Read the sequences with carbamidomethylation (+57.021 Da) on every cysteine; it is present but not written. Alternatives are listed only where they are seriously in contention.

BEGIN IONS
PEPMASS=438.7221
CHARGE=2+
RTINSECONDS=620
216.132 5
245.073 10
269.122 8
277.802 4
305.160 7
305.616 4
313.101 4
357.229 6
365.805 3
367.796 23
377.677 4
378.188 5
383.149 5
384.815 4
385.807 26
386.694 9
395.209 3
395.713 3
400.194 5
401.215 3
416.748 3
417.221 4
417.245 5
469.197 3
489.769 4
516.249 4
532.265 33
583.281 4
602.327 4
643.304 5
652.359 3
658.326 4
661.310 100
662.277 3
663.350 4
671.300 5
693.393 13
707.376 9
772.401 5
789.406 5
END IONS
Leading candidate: SKEEQQK
Certainty: 70%
Competing matches: other, probability 30%
Precursor neutral mass: 875.430 Da
Peak labels:
m/z 661.31: y(5)
m/z 532.27: y(4)
m/z 386.69: y(6)-NH3(2+)
m/z 216.13: b(2)
m/z 789.41: y(6)
m/z 643.30: y(5)-H2O
m/z 395.71: y(6)(2+) isotope
m/z 395.21: y(6)(2+)

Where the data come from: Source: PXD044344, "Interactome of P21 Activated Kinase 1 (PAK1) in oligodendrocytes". Biological source: Rattus norvegicus. The study asks which proteins bind P21-activated kinase 1 (PAK1) in oligodendrocytes, to find candidate regulators that keep PAK1 inactive during myelin formation. PAK1 was immunoprecipitated from primary rat oligodendrocyte cultures and its binding partners were identified by mass spectrometry. Recorded for this sample: material: primary oligodendrocyte culture cells; treatment: anti-PAK1 immunoprecipitation; time: 4 days in vitro; extract: PAK1 immunoprecipitate, in-gel trypsin digest. The digesting enzyme was trypsin. The peptides were measured on timsTOF Pro.